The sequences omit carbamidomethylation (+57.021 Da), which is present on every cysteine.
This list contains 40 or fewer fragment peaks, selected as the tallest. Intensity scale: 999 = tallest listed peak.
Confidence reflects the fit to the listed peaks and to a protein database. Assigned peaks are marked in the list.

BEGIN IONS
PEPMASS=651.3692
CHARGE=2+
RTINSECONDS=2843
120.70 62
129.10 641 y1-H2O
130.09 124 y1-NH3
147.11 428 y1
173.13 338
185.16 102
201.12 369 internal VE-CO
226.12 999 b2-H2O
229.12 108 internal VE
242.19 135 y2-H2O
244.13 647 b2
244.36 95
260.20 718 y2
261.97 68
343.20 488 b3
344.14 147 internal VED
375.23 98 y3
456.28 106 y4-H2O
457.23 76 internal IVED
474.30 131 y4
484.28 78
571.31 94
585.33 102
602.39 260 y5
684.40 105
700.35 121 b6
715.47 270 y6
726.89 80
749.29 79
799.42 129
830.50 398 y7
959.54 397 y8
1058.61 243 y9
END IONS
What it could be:
#1 (carb)-SIVEDLKVDLK, high
Modified residues: carbamylation on the N-terminus
Monoisotopic mass: 1300.7238 Da
Mass error: +0.0 ppm
Bonds covered: 9 of 10
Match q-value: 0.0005
Source protein: Small ribosomal subunit protein RACK1z (RACK1A, O24456)
Neutral mass: 1300.724 Da

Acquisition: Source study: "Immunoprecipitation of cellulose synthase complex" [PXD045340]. The sample was obtained from Arabidopsis thaliana. Conditions of this sample: material: seedlings; genotype: expressing LTi6b-GFP; treatment: control bait LTi6b-GFP; time: 10 days old; extract: GFP-Trap immunoprecipitation, on-bead trypsin digest. Digestion was done with trypsin. Fragment spectra were generated by HCD and measured on Q Exactive.